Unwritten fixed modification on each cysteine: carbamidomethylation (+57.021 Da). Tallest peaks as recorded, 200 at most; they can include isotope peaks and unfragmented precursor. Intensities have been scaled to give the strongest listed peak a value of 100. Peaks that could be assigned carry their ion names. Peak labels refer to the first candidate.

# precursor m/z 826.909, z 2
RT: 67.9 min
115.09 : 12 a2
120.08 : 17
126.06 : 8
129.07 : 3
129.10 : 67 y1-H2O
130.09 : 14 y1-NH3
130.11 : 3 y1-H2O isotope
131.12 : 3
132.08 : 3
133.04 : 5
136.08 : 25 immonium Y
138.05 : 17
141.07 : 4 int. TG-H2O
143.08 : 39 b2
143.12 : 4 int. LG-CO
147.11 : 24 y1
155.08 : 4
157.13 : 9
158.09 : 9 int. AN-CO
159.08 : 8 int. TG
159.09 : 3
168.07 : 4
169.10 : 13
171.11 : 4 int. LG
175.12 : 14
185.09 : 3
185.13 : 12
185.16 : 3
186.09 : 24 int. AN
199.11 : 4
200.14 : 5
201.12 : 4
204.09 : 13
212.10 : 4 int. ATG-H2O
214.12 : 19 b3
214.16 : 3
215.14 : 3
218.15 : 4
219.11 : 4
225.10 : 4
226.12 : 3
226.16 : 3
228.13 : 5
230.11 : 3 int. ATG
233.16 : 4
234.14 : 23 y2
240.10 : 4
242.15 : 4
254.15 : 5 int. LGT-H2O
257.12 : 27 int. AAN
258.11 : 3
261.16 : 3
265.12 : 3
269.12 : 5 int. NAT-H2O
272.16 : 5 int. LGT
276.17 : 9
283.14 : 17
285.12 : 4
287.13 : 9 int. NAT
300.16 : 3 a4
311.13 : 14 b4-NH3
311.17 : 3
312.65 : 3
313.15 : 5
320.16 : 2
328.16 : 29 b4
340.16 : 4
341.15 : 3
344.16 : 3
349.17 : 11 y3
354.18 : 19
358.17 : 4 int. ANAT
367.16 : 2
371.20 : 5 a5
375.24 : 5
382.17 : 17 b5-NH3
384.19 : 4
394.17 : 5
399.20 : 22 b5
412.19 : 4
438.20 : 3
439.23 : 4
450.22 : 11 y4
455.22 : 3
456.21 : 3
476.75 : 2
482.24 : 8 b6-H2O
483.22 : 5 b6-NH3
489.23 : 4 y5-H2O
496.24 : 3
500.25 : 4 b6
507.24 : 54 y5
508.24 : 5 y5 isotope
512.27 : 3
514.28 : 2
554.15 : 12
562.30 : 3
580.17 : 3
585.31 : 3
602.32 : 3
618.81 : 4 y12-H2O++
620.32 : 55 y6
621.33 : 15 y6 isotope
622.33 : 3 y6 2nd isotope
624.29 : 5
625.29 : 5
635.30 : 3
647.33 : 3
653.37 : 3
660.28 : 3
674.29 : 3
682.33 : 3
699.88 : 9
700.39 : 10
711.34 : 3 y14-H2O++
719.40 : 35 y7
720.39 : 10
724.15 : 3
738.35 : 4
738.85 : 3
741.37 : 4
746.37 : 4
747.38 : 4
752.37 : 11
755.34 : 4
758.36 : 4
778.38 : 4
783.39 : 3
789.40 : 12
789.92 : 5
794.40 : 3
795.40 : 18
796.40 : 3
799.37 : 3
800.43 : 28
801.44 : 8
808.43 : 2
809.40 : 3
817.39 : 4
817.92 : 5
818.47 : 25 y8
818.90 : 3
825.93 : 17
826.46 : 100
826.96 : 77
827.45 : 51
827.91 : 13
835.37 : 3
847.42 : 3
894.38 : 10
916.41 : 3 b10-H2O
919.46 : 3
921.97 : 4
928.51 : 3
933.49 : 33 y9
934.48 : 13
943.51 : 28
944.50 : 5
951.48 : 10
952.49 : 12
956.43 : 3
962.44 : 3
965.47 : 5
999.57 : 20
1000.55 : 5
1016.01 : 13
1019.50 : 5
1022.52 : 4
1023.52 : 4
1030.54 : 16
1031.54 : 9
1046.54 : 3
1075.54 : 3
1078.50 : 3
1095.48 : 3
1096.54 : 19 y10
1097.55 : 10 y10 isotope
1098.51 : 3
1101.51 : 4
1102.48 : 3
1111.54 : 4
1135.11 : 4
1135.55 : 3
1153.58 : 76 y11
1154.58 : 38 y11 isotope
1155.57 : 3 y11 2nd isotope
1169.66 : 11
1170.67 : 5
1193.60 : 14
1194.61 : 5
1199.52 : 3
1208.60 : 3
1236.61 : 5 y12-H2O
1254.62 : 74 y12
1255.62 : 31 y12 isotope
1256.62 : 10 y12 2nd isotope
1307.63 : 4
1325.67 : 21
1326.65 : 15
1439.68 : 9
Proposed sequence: AAANATGYDVVLGTDSK 99%
Modifications: none
Calculated mass: 1651.8053 Da
Intensity explained: 47%
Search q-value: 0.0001
Neutral mass: 1651.803 Da

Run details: Proteolytic enzyme: trypsin.